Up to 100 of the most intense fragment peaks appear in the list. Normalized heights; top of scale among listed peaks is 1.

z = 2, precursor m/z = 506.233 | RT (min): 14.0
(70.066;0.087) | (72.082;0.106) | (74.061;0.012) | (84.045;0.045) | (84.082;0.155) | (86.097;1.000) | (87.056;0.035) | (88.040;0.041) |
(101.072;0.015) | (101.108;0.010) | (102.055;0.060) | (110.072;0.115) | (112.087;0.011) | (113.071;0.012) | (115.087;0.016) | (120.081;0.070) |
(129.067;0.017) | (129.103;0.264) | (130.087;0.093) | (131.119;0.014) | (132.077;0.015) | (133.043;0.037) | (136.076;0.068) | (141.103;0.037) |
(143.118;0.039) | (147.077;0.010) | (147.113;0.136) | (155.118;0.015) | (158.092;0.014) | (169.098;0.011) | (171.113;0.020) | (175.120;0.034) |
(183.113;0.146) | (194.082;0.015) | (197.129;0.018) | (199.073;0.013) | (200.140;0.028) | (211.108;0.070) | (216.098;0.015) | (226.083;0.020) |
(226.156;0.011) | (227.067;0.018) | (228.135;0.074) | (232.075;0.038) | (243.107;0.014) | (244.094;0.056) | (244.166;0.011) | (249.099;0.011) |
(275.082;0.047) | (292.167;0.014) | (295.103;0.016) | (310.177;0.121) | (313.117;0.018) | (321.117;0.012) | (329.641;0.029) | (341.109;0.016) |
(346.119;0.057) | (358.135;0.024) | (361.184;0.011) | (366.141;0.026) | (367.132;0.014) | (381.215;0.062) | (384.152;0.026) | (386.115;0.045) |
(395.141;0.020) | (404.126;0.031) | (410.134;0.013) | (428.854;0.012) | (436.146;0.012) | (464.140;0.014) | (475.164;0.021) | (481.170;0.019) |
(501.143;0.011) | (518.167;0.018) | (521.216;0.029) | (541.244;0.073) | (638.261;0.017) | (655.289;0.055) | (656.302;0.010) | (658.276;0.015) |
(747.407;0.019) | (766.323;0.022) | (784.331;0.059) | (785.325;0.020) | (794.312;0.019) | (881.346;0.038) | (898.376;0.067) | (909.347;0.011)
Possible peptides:
- LNENC[+57.0215]AYK: confident, 99%
Modifications: carbamidomethylation on C5 | Monoisotopic mass: 1010.4491 Da | Bonds covered: 7 of 7 | Taxon: Plasmodium falciparum | Measured neutral mass: 1010.451 Da | Cleavage: one end was not made by the enzyme | Order not fixed by the main ion series: none
Ion assignments:
mz,ion
84.05,E-H2O immonium
84.08,K-NH3 immonium
86.10,L/I immonium
87.06,N immonium
101.11,K immonium
102.06,E immonium
129.10,y1-H2O
130.09,y1-NH3
133.04,C(cam) immonium
136.08,Y immonium
147.11,y1
200.14,a2
211.11,b2-NH3
216.10,internal NE-CO
226.08,internal NE-H2O
228.14,b2
232.08,internal C[+57.0215]A
244.09,internal NE
275.08,internal NC[+57.0215]
292.17,y2-H2O
310.18,y2
346.12,internal NC[+57.0215]A
358.14,internal NEN
381.22,y3
384.15,y6-NH3++
386.12,internal ENC[+57.0215]-H2O
395.14,internal C[+57.0215]AY
404.13,internal ENC[+57.0215]
475.16,internal ENC[+57.0215]A
518.17,internal NENC[+57.0215]
541.24,y4
638.26,y5-NH3
655.29,y5
766.32,y6-H2O
784.33,y6
881.35,y7-NH3
898.38,y7

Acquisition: Derived from Plasmodium falciparum 3D7. Sample conditions: treatment: Myc-Trap immunoprecipitation; extract: anti-Myc immunoprecipitate eluate. Cleaved with trypsin. Which instrument and fragmentation? Q Exactive HF and HCD.